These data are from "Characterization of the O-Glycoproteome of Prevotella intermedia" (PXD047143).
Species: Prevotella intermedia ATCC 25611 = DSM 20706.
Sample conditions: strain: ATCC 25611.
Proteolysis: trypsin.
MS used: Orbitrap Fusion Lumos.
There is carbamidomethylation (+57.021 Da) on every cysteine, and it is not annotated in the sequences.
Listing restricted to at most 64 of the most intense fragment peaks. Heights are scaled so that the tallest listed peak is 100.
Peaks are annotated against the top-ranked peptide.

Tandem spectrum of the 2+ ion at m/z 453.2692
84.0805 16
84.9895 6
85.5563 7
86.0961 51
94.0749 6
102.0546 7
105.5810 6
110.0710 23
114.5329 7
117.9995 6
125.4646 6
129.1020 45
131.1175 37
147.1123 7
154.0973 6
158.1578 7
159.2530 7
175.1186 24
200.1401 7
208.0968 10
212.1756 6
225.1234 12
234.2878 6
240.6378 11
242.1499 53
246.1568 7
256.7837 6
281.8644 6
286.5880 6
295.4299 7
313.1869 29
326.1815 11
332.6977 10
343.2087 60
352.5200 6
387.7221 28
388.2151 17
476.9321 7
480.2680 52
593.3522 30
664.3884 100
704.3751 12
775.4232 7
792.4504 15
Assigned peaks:
* 175.12 = y1
* 246.16 = y2
* 343.21 = y3
* 480.27 = y4
* 240.64 = y4++
* 593.35 = y5
* 664.39 = y6
* 332.70 = y6++
* 792.45 = y7
* 242.15 = b2
* 313.19 = b3
* 326.18 = y3-NH3
* 775.42 = y7-NH3
* 388.22 = y7-NH3++
* 225.12 = b2-NH3
* 86.10 = imm L/I
* 110.07 = imm H
Matches: {"LQAIHPAR": "near certain"}
Chemical formula: C40H68N14O10 | Calculated monoisotopic mass: 904.5243 Da | Error: -0.5 ppm | Explained intensity: 65% | Bonds covered: 7 of 7 | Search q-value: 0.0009 | Neutral mass: 904.524 Da | Peptide ends: one end was not made by the enzyme | Residues whose order the peaks leave open: none